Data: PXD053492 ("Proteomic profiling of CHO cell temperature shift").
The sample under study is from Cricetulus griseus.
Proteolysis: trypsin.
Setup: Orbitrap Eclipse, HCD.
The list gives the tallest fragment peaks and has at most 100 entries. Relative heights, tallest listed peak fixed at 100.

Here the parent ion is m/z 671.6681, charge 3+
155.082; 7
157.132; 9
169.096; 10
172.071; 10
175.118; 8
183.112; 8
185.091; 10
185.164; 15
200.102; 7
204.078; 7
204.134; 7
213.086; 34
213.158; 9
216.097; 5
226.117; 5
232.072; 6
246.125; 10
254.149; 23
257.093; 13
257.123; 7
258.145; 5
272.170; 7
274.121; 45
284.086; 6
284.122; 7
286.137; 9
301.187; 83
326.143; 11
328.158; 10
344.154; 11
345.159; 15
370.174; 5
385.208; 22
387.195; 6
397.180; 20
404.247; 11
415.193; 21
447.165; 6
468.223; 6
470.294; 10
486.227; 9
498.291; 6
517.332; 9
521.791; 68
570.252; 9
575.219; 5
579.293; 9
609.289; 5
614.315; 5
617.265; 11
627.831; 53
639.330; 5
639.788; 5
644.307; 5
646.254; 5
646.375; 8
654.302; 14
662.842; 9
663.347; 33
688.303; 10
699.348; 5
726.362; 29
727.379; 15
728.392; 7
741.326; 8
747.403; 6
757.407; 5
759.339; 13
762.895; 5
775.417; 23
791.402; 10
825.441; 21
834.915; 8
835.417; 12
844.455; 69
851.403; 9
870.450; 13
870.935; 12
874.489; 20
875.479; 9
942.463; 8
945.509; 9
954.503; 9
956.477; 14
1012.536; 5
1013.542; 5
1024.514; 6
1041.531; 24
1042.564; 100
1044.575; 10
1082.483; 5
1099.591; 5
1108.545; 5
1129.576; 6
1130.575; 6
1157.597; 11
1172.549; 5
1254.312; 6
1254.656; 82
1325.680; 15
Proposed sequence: LC[+57.0215]ASGAGAAPDPAVEEIKEK (confidence 0.99)
PTMs: carbamidomethylation on C2 | Mass error: -3.0 ppm | Explained intensity: 51% | Cleavages seen: 16 of 19 | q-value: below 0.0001 | Protein's organism: Cricetulus griseus | Residues the ladder does not order: L1-C2, K18-K20
Peak assignments: 169.096 (int. AP), 185.091 (int. PD-CO), 200.102 (int. AGA), 204.078 (int. C[+57.0215]A-CO), 213.086 (int. PD), 216.097 (int. ASG), 232.072 (int. C[+57.0215]A), 246.125 (a2+), 257.123 (int. GAGA), 258.145 (y2-H2O+), 274.121 (b2+), 284.122 (int. APD), 345.159 (b3+), 404.247 (y3+), 517.332 (y4+), 521.791 (y9++), 579.293 (y10++), 609.289 (int. PDPAVE), 617.265 (b7+), 627.831 (y11++), 639.330 (int. PAVEEI), 646.375 (y5+), 663.347 (y12++), 688.303 (b8+), 727.379 (y14++), 741.326 (b9-H2O+), 757.407 (y6-H2O+), 759.339 (b9+), 762.895 (y15++), 775.417 (y6+), 791.402 (y16++), 834.915 (y17++), 835.417 (y17++ 13C), 870.450 (y18++), 874.489 (y7+), 945.509 (y8+), 1042.564 (y9+), 1157.597 (y10+), 1254.656 (y11+), 1325.680 (y12+)